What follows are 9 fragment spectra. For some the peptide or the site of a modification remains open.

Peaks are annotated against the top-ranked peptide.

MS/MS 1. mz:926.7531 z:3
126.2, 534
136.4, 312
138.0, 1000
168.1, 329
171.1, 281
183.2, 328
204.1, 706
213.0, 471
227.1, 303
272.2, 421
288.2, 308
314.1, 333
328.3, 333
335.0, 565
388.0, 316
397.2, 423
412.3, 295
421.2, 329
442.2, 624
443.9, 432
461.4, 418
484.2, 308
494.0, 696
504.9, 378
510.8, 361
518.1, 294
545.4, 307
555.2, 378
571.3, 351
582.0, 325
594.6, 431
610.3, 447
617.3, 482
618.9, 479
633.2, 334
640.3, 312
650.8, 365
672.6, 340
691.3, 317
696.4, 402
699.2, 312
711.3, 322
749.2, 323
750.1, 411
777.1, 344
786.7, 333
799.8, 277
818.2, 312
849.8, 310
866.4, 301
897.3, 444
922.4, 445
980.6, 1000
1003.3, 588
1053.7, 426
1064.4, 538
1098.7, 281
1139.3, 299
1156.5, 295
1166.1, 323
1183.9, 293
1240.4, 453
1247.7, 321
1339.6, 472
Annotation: none
Rank 1: no peptide assigned
Measured neutral mass: 2777.237 Da

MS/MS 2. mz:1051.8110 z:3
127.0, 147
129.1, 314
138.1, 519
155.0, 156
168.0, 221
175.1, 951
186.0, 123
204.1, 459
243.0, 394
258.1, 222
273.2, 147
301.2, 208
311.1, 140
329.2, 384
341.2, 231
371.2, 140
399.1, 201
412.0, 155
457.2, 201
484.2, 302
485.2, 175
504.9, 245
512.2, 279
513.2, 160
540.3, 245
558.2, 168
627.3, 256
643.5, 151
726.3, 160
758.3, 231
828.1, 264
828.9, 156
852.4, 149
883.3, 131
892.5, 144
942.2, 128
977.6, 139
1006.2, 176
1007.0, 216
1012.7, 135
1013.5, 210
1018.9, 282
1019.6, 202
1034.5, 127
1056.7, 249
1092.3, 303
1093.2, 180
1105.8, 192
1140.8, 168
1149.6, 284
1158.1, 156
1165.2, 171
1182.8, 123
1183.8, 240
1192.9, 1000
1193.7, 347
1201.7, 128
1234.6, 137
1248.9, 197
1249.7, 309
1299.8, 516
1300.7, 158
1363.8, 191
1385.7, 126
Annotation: none
Rank 1: not identified
Measured neutral mass: 3152.411 Da

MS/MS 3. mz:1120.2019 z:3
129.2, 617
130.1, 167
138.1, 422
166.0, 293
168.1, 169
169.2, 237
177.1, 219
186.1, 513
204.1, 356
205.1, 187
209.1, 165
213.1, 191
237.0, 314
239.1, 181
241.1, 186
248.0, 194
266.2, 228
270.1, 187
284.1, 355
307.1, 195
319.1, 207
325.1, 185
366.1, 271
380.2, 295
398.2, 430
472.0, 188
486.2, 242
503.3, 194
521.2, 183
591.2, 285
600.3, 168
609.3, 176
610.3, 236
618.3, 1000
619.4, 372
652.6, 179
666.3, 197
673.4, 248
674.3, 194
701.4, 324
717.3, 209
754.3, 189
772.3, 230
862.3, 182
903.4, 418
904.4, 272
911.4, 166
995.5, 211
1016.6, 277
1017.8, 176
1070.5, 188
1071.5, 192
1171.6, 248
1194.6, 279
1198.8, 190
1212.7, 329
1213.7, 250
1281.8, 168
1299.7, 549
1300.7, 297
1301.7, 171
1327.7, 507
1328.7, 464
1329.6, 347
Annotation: 284.1 -> y2 +HK; 486.2 -> y4 +TT; 701.4 -> y6 +SQ; 772.3 -> y7 +A; 903.4 -> y8 +M; 1016.6 -> y9 +I; 1212.7 -> y11 +PV; 673.4 -> b6; 472.0 -> b9^2+ +PTA; 1070.5 -> b10 +Q; 1198.8 -> b11 +Q; 1327.7 -> b12 +E; 911.4 -> b17^2+; 129.2 -> y1-H2O; 266.2 -> y2-H2O; 1281.8 -> y12-H3PO4; 177.1 -> a2; 1299.7 -> a12; 904.4 -> y8 iso1; 1213.7 -> y11 iso1; 1328.7 -> b12 iso1
Rank 1: GFQPSRPTAQQEPDGKPASS[Phospho]PVIMASQTTHK
Reliability: 0.55
Other possibilities: GFQPSRPTAQQEPDGKPAS[Phospho]SPVIMASQTTHK, 0.45
Too few site-determining ions to place the modification firmly.
Protein's organism: Mus musculus
Measured neutral mass: 3357.584 Da

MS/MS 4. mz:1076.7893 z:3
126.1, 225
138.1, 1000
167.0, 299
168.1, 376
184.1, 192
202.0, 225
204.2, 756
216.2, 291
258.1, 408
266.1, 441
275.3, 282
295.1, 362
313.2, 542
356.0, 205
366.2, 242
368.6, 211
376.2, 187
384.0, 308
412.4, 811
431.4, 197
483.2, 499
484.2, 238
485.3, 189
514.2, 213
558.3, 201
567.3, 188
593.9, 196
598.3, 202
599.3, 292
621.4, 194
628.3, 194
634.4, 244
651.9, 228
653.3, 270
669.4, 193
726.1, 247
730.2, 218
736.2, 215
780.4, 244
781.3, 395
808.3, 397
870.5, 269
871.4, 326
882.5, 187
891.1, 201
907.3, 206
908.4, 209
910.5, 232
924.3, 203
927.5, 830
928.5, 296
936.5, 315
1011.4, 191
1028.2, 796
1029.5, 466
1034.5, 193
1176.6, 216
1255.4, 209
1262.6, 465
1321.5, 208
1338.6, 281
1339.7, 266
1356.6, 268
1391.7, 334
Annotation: 275.3 -> y2 +QK; 138.1 -> y2^2+; 412.4 -> y3 +H; 483.2 -> y4 +A; 598.3 -> y5 +D; 870.5 -> y8 +GSQ; 927.5 -> y9 +G; 1262.6 -> y12 +SFT; 1391.7 -> y13 +E; 882.5 -> y25^3+; 216.2 -> b2 +TN; 1034.5 -> b9; 1011.4 -> y10-NH3; 366.2 -> b3-NH3; 567.3 -> b5-H2O; 558.3 -> b6-H3PO4; 808.3 -> b8-H3PO4; 936.5 -> b9-H3PO4; 1356.6 -> b13-H3PO4; 628.3 -> b12-H3PO4^2+ or a6; 910.5 -> y9-NH3 or b17-H2O^2+; 928.5 -> y9 iso1
Rank 1: TNS[Phospho]DSALHQSTMTPSQAESFTGGSQDAHQK
Reliability: 0.45
Other possibilities: TNSDS[Phospho]ALHQSTMTPSQAESFTGGSQDAHQK, 0.30; T[Phospho]NSDSALHQSTMTPSQAESFTGGSQDAHQK, 0.10
Too few site-determining ions to place the modification firmly.
Protein's organism: Mus musculus
Measured neutral mass: 3227.346 Da

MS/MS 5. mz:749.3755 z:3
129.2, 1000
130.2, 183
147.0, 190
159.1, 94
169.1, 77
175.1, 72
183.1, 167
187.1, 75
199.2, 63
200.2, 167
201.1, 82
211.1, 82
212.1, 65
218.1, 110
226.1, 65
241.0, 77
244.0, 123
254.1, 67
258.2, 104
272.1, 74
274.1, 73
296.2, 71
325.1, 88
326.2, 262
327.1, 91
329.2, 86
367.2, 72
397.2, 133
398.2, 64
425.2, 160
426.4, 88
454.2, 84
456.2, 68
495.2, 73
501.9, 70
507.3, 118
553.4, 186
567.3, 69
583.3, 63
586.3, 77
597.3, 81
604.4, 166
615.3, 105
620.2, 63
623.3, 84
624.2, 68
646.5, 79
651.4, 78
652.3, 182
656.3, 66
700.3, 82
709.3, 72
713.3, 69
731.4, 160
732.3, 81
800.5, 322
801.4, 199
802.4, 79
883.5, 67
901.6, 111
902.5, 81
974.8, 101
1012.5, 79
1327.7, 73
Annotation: none
Rank 1: none found
Measured neutral mass: 2245.105 Da

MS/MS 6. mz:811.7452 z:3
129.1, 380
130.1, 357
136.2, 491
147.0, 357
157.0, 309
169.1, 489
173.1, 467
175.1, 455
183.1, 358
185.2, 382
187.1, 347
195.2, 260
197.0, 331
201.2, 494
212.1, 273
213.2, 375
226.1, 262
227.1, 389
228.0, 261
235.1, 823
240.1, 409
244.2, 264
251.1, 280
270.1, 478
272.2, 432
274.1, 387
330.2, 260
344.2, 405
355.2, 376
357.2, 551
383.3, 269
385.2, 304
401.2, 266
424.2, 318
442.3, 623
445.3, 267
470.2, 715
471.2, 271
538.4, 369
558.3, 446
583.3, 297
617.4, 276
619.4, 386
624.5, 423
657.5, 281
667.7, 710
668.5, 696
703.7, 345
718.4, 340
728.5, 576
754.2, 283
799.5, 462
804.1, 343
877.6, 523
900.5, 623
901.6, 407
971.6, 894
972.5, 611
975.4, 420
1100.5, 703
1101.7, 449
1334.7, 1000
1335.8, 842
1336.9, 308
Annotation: 175.1 -> y1 +R; 445.3 -> y4 +GVN; 558.3 -> y5 +I; 728.5 -> y7 +GI; 799.5 -> y8 +A; 900.5 -> y9 +T; 971.6 -> y10 +A; 1100.5 -> y11 +E; 619.4 -> y12^2+ +H; 1334.7 -> y13 +P; 703.7 -> y14^2+ +A; 754.2 -> y15^2+ +T; 201.2 -> b2 +IS; 183.1 -> b2-H2O; 470.2 -> b5-H3PO4; 583.3 -> b6-H3PO4; 718.4 -> b14-H3PO4^2+; 173.1 -> a2; 667.7 -> y13^2+ or b12^2+; 471.2 -> b5-H3PO4 iso1; 901.6 -> y9 iso1; 972.5 -> y10 iso1; 1101.7 -> y11 iso1; 1335.8 -> y13 iso1
Rank 1: ISGET[Phospho]IFVTAPHEATAGIIGVNR
Reliability: 0.40
Other possibilities: ISGETIFVT[Phospho]APHEATAGIIGVNR, 0.40; IS[Phospho]GETIFVTAPHEATAGIIGVNR, 0.20
Too few site-determining ions to place the modification firmly.
Protein's organism: Mus musculus
Measured neutral mass: 2432.214 Da

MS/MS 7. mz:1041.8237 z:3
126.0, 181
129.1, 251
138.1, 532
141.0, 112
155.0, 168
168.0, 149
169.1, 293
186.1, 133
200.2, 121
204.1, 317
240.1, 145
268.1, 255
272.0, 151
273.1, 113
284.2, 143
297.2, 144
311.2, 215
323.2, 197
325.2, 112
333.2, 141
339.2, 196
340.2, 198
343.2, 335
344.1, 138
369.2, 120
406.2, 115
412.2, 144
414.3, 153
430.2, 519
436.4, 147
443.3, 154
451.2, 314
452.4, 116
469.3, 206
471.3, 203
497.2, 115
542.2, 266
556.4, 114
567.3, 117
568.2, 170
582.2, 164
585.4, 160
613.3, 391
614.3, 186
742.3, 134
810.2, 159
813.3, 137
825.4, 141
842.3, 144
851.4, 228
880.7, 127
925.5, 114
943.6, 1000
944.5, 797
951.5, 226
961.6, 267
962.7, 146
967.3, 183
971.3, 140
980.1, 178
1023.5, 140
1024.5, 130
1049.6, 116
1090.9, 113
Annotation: none
Rank 1: unidentified
Measured neutral mass: 3122.449 Da

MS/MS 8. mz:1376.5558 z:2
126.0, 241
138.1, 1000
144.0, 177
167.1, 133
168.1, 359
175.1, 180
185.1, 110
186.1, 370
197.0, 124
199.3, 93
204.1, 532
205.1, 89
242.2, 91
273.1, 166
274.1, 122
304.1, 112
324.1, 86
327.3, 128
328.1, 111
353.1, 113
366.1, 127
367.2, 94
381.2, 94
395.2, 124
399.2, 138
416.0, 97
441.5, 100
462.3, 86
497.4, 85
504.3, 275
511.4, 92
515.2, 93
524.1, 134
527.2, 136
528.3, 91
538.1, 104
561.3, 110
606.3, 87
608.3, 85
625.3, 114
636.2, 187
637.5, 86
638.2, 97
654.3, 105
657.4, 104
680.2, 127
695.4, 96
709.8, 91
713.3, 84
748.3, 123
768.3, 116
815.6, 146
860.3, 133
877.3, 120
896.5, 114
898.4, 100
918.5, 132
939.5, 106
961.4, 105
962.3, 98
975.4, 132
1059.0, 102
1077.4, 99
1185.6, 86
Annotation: none
Rank 1: none found
Measured neutral mass: 2751.097 Da

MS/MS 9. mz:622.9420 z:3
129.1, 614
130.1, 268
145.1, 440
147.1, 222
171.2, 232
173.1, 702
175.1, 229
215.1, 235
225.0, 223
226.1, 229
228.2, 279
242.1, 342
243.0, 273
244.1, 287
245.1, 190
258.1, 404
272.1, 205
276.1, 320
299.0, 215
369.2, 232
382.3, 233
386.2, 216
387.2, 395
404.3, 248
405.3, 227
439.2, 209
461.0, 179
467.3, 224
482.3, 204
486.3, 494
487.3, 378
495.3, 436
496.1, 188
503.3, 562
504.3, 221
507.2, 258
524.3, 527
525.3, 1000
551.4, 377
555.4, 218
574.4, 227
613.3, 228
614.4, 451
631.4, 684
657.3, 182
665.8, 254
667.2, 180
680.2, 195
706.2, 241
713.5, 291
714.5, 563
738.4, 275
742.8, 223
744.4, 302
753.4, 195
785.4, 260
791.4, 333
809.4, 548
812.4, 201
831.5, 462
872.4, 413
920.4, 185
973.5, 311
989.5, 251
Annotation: 147.1 -> y1 +K; 276.1 -> y2 +E; 404.3 -> y3 +Q; 503.3 -> y4 +V; 631.4 -> y5 +Q; 744.4 -> y6 +L; 831.5 -> y7 +S; 467.3 -> b4; 524.3 -> b5 +G; 129.1 -> y1-H2O; 386.2 -> y3-H2O; 613.3 -> y5-H2O; 680.2 -> b7-H3PO4; 809.4 -> b8-H3PO4; 215.1 -> a2; 439.2 -> a4; 504.3 -> y4 iso1
Rank 1: LESHGSS[Phospho]EESLQVQEK
Reliability: 0.55
Other possibilities: LESHGS[Phospho]SEESLQVQEK, 0.35
Too few site-determining ions to place the modification firmly.
Protein's organism: Mus musculus
Measured neutral mass: 1865.804 Da

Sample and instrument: The sample analysed here came from Mus musculus. The mass spectrometer used for acquisition was Orbitrap Fusion Lumos. Fragment tolerance: 0.5 m/z.